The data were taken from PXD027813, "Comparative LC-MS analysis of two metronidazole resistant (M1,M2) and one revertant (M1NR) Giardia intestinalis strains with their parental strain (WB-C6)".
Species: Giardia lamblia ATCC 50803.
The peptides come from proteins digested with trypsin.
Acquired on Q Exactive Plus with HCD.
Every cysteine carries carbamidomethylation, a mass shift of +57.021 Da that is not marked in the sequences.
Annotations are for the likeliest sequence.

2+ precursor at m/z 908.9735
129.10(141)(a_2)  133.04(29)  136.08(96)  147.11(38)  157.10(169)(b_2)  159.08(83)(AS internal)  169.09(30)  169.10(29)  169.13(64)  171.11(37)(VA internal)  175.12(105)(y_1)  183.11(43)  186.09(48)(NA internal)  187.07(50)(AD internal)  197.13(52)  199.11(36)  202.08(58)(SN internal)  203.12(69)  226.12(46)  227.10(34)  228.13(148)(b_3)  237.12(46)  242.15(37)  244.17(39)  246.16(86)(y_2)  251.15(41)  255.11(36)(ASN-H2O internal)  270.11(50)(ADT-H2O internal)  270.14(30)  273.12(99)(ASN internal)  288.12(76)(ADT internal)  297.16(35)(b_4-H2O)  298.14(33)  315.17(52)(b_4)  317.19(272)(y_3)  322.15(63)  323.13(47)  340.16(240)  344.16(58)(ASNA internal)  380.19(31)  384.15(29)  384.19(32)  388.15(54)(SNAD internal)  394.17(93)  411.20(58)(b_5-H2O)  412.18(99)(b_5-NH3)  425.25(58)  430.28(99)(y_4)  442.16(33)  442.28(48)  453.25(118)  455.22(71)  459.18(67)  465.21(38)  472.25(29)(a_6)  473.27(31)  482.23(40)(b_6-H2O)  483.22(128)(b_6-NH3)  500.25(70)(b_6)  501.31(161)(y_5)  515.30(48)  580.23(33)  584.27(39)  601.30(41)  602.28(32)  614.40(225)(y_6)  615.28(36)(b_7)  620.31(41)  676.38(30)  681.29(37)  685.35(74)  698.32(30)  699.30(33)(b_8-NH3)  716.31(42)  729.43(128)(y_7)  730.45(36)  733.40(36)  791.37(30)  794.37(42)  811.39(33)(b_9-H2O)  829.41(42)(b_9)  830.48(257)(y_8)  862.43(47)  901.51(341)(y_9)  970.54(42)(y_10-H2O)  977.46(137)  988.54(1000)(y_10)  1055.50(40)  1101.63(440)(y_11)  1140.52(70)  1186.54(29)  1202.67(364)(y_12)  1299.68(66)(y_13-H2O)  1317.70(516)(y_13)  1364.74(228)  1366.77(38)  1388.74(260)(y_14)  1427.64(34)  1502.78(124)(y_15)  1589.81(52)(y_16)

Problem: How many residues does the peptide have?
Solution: 19 amino acid residues.

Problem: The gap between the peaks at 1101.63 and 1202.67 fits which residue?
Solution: The two peaks differ by 101.04; this matches threonine (T), residue mass 101.05.

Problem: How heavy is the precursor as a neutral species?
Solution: The value is 1815.932 Da, the product of (m/z − 1.00728) and 2.

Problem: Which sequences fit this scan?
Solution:
#1 GVASNADTLSATDIAIAAR, probability 99%

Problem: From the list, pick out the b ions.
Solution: b2, b3, b4, b6, b7 and b9.

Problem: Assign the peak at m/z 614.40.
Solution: At m/z 614.40 the ion is y_6, which denotes the last 6 residues (IAIAAR), charge 1+.